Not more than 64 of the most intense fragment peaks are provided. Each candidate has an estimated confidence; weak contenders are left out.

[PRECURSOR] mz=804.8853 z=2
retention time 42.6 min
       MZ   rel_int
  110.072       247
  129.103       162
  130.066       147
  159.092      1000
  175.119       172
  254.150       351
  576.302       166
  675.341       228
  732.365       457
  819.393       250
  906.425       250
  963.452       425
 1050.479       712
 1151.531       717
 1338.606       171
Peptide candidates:
  ASIWTSGSSGPGSASTR: 0.99
Modifications: none
Chemical formula: C66H105N21O26
Monoisotopic mass: 1607.7540 Da
Precursor error: +1.3 ppm
Share of listed intensity explained: 84%
Bond coverage: 8 of 16
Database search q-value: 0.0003
Precursor neutral mass: 1607.756 Da
Cleavage: one end was not made by the enzyme
Residues whose order the peaks leave open: A1-W4, P11-T16
What each peak is:
175.119	y1
675.341	y7
732.365	y8
819.393	y9
906.425	y10
963.452	y11
1050.479	y12
1151.531	y13
254.150	b3-H2O
159.092	imm(W)

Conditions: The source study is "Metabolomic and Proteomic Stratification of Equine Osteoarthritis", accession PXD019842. The sample under study is from Equus caballus. The sample: material: synovial fluid; extract: ProteoMiner depleted. The peptides result from digestion with trypsin. Note that the instrument was Q Exactive.